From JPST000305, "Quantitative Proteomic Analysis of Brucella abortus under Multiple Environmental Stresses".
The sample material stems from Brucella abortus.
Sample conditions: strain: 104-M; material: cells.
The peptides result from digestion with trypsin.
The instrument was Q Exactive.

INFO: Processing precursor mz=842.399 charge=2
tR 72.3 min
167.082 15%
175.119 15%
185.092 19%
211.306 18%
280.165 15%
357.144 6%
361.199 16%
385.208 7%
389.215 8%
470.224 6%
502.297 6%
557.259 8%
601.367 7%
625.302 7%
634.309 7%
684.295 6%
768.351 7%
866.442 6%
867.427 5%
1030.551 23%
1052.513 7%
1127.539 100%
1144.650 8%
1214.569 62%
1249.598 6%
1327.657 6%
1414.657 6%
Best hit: GDPSLSPYVMFEWR (confidence 0.99)
Modifications: none
Theoretical neutral mass: 1682.7763 Da
Share of listed intensity explained: 67%
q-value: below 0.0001
From protein: Leu/Ile/Val-binding protein homolog 2 (BruAb1_1765, Q57BA1)
Position in protein: 346-359
Organism: Brucella abortus
Ion assignments:
y1 175.119
y2 361.199
y5 768.351
y6 867.427
y8 1127.539
y9 1214.569
y10 1327.657
b4 357.144
b5 470.224
b6 557.259
internal-PS-H2O 167.082
internal-PS 185.092
internal-PSLS 385.208